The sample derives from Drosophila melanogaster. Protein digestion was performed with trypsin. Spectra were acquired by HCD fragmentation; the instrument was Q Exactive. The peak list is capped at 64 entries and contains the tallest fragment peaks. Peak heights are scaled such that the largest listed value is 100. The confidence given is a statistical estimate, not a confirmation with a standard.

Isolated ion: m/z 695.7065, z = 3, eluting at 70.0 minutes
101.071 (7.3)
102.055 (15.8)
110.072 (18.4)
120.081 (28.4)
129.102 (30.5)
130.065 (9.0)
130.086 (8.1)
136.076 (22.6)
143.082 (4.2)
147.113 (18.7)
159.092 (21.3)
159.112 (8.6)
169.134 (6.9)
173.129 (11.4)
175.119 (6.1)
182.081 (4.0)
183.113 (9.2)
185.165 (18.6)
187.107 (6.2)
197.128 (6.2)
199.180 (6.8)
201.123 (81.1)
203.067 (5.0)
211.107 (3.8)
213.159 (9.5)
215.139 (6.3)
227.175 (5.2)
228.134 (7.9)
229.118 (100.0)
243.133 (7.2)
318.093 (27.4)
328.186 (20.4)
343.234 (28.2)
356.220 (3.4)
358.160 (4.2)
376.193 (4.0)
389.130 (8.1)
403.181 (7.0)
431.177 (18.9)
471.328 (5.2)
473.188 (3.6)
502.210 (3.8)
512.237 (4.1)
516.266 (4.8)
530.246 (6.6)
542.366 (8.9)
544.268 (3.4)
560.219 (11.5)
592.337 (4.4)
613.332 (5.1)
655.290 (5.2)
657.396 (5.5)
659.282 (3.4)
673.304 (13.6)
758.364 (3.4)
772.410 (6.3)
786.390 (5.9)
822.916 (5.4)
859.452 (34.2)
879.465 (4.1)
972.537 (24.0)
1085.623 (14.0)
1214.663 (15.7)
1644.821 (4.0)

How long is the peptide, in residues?
Number of residues: 19.

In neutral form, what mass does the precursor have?
The value is 2084.098 Da, the product of (m/z − 1.00728) and 3.

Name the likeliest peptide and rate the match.
#1 VEVISDDIELISDDAKPVK, 0.99

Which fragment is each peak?
102.055  immonium E
129.102  y1-H2O
130.086  y1-NH3
147.113  y1
169.134  int(PV-CO)
185.165  int(VI-CO)
197.128  int(PV)
199.180  int(LI-CO)
201.123  a2
203.067  int(SD)
211.107  b2-H2O
213.159  int(VI)
215.139  int(IE-CO)
227.175  int(LI)
229.118  b2
243.133  int(IE)
318.093  int(SDD)
328.186  b3
343.234  y3
356.220  int(IEL)
358.160  int(DIE)
389.130  int(SDDA)
431.177  int(ISDD)
471.328  y4
473.188  int(DDIE)
542.366  y5
657.396  y6
758.364  b7
822.916  y15 2+
859.452  y8
879.465  y16 2+
972.537  y9
1085.623  y10
1214.663  y11
1644.821  y15